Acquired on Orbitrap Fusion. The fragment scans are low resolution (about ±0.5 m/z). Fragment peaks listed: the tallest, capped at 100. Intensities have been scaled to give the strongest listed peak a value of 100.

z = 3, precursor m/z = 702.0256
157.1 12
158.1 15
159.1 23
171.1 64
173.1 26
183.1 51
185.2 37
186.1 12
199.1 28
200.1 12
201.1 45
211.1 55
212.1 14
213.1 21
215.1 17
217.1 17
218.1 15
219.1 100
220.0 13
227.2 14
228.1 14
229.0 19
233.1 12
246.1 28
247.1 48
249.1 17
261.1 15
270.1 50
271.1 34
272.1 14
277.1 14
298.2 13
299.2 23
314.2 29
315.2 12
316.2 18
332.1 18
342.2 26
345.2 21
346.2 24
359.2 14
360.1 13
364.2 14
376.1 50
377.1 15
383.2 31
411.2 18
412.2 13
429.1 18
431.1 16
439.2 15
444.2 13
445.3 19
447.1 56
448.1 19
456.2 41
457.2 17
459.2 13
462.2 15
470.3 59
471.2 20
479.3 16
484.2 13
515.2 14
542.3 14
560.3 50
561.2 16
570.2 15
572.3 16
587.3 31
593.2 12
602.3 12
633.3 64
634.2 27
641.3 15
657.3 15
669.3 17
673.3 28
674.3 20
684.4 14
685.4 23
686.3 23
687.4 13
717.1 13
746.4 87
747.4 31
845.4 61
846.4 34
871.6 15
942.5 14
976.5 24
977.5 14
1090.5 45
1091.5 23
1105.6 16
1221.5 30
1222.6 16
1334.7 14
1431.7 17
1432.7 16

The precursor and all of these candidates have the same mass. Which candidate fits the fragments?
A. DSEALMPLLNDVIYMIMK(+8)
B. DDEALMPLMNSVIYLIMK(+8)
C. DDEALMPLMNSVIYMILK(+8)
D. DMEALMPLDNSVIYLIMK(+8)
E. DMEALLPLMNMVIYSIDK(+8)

Choice E (DMEALLPLMNMVIYSIDK(+8)). Totals of matched b and y ions: 2 for A, 4 for B, 3 for C, 7 for D and 16 for E.

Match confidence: confident
Assignments:
  219.1 a2
  229.0 b2-H2O
  247.1 b2
  270.1 y2
  376.1 b3
  377.1 b3 M+1
  383.2 y3
  429.1 b4-H2O
  447.1 b4
  448.1 b4 M+1
  470.3 y4
  471.2 y4 M+1
  560.3 b5
  561.2 b5 M+1
  633.3 y5
  634.2 y5 M+1
  673.3 b6
  746.4 y6
  747.4 y6 M+1
  845.4 y7
  846.4 y7 M+1
  976.5 y8
  977.5 y8 M+1
  1090.5 y9
  1091.5 y9 M+1
  1221.5 y10
  1222.6 y10 M+1
  1334.7 y11
  1431.7 y12
  1432.7 y12 M+1